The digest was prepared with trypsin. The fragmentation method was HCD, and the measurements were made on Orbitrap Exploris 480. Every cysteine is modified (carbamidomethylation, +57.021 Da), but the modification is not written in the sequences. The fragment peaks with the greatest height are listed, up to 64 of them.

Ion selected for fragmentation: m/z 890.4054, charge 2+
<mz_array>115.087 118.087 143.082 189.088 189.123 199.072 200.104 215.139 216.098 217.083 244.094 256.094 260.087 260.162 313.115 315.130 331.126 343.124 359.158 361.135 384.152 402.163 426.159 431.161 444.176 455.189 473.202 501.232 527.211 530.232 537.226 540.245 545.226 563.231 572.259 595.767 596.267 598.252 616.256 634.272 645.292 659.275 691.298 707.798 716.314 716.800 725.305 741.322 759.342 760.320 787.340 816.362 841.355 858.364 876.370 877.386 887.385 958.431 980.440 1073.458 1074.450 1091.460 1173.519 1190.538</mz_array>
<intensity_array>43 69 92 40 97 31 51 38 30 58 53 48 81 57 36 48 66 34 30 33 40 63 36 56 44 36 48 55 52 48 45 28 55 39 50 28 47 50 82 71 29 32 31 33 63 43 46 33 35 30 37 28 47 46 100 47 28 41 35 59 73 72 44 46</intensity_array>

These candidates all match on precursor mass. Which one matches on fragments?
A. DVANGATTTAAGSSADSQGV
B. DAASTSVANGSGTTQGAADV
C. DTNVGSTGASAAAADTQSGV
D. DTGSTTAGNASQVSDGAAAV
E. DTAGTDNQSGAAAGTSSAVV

DTGSTTAGNASQVSDGAAAV (D). Matching the b and y ions to the spectrum gives 1 for A, 1 for B, 3 for C, 11 for D and 2 for E.

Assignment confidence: 99%
Fragment assignments: 115.087 [int. AA-28]; 118.087 [y1]; 143.082 [int. AA]; 189.088 [a2]; 189.123 [y2]; 199.072 [b2-18]; 200.104 [int. GAA]; 216.098 [int. SQ]; 217.083 [b2]; 244.094 [int. DGA]; 256.094 [b3-18]; 260.087 [int. SDG]; 260.162 [y3]; 315.130 [int. DGAA]; 331.126 [int. SDGA]; 343.124 [b4-18]; 359.158 [int. VSDG]; 361.135 [b4]; 444.176 [b5-18]; 545.226 [b6-18]; 563.231 [b6]; 572.259 [y7-18]; 616.256 [b7-18]; 634.272 [b7]; 691.298 [b8]; 858.364 [b10-18]; 876.370 [b10]; 1073.458 [b12-18]; 1074.450 [b12-17]; 1091.460 [b12]; 1173.519 [b13-17]; 1190.538 [b13]